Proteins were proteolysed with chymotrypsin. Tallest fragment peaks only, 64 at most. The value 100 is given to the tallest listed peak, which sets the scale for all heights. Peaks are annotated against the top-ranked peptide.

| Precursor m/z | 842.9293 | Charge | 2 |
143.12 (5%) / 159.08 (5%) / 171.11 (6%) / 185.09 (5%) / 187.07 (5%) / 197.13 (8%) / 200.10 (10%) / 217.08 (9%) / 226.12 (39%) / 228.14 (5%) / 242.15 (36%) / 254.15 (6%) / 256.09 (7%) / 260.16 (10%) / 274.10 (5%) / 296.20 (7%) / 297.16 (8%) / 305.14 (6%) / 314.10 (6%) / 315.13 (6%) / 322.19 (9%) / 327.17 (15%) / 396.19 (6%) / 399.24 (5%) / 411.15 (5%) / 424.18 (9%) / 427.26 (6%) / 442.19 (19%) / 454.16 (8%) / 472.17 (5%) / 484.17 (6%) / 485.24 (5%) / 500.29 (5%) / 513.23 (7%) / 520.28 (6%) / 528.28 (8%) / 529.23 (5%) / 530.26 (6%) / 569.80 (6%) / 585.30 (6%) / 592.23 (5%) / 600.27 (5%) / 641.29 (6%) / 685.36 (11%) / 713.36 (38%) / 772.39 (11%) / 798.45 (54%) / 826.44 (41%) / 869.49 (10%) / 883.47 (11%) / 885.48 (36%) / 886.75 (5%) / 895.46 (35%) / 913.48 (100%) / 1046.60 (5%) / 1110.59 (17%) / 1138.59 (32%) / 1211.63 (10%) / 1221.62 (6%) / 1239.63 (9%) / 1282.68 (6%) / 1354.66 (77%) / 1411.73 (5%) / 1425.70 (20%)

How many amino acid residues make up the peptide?
Residue count: 15.

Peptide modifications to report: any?
No modification to report.

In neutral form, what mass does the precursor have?
Computed: 1683.844 Da. Method: (m/z − 1.00728) × 2.

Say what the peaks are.
y2 +QL (260.16) | y7 (772.39) | b3 +IRE (399.24) | b4 +E (528.28) | b5 +G (585.30) | b6 +Q (713.36) | b7 +I (826.44) | b8 +S (913.48) | b10 +PQ (1138.59) | b10++ (569.80) | b11 +T (1239.63) | b12 +D (1354.66) | b13 +A (1425.70) | y2-H2O (242.15) | b8-H2O (895.46) | b11-H2O (1221.62) | a4 (500.29) | a6 (685.36) | a7 (798.45) | a8 (885.48) | a10 (1110.59) | a11 (1211.63) | int(EG-CO) (159.08) | int(SP) (185.09) | int(EG) (187.07) | int(AQ) (200.10) | int(TD) (217.08) | int(PQ) (226.12) | int(EGQ) (315.13) | int(PQT) (327.17) | int(PQTD) (442.19) | int(PQTDA) (513.23) | int(PQTDAQ) (641.29)

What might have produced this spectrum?
IREEGQISPQTDAQL, probability 99%